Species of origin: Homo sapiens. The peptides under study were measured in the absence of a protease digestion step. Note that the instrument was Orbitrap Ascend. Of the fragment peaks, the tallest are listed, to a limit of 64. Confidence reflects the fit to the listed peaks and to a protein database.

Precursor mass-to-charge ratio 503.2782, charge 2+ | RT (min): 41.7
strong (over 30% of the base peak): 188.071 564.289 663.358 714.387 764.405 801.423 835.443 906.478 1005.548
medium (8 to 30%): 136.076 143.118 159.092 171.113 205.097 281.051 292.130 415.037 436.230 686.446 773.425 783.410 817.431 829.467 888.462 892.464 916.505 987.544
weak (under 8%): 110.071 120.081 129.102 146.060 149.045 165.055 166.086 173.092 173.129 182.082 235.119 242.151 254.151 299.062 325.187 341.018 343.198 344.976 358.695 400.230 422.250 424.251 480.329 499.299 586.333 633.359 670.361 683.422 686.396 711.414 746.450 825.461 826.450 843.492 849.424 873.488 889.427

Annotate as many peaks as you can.
166.09: y1, 436.23: y3, 564.29: y4, 663.36: y5, 764.41: y6, 835.44: y7, 906.48: y8, 171.11: b2, 242.15: b3, 343.20: b4, 817.43: y7-H2O, 888.46: y8-H2O, 325.19: b4-H2O, 424.25: b5-H2O, 143.12: a2, 1005.55: precursor, 173.09: internal AT, 120.08: imm(F)

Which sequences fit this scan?
VAATVQNRF (99%)